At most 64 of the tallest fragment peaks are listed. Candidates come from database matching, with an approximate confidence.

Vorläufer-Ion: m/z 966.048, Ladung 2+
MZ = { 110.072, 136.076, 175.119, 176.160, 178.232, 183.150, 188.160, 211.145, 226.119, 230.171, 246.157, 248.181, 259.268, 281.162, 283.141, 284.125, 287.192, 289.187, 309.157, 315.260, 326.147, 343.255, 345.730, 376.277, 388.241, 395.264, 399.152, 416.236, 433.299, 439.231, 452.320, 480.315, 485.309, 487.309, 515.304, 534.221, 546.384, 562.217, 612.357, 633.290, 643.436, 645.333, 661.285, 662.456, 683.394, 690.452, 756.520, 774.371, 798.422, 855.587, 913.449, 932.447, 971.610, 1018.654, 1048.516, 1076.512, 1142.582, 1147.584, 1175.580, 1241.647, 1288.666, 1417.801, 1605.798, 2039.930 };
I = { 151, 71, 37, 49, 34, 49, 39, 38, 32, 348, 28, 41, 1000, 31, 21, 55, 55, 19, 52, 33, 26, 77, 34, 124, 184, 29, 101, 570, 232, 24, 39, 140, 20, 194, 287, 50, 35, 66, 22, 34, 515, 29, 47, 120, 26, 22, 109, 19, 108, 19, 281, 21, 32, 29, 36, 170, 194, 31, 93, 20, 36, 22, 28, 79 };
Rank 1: (+229.16)-GEVPADDYVLPIGK(+229.16) 0.99
Theoretical neutral mass: 1930.0817 Da
Share of listed intensity explained: 60%
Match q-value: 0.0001
Source protein: 2-oxoisovalerate dehydrogenase subunit beta (bfmBAB, P37941)
Precursor neutral mass: 1930.081 Da
Order not fixed by the main ion series: none
Fragment annotation:
- imm(Y), 136.076
- internal LP-CO, 183.150
- internal LP, 211.145
- tag ion, 230.171
- internal PAD, 284.125
- b1, 287.192
- y1, 376.277
- a2, 388.241
- internal PADD, 399.152
- b2, 416.236
- y2, 433.299
- a3, 487.309
- b3, 515.304
- y3, 546.384
- internal PADDY, 562.217
- b4, 612.357
- y4, 643.436
- internal PADDYV, 661.285
- b5, 683.394
- y5, 756.520
- b6, 798.422
- y6, 855.587
- b7, 913.449
- y7, 1018.654
- a8, 1048.516
- b8, 1076.512
- a9, 1147.584
- b9, 1175.580
- b10, 1288.666

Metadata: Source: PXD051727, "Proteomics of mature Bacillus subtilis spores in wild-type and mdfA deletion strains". This one is from Bacillus subtilis PY79. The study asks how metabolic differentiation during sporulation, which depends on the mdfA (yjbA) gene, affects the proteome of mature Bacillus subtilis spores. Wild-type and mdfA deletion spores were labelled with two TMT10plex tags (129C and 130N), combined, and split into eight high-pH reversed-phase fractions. The sample: strain: PY79; material: mature spores; extract: high pH reversed-phase peptide fraction; fraction: 3. The proteins had been digested by trypsin. Note that the instrument was Orbitrap Fusion.